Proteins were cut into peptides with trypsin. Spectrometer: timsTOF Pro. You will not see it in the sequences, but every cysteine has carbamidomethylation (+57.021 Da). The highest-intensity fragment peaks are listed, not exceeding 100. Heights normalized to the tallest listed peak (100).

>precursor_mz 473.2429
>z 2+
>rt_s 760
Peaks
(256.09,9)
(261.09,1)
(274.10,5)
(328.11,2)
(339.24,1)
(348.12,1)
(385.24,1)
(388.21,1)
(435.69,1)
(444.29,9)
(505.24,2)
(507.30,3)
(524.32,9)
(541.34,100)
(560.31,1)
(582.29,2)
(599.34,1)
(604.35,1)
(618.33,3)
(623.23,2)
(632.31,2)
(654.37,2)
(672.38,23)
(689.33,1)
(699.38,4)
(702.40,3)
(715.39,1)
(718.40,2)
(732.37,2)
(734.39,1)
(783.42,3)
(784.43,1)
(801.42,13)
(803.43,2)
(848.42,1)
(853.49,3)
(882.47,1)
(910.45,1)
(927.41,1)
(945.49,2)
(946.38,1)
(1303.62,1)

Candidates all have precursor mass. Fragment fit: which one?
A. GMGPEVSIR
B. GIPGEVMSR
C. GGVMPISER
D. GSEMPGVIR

Option D, GSEMPGVIR. Compare the matched b and y ions: 0 for A, 0 for B, 1 for C and 5 for D.

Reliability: almost certain, 99%
Peak annotations: 541.34 y5 | 672.38 y6 | 801.42 y7 | 444.29 y4 | 256.09 b3-H2O | 524.32 y5-NH3 | 274.10 b3 | 783.42 y7-H2O | 261.09 int. EM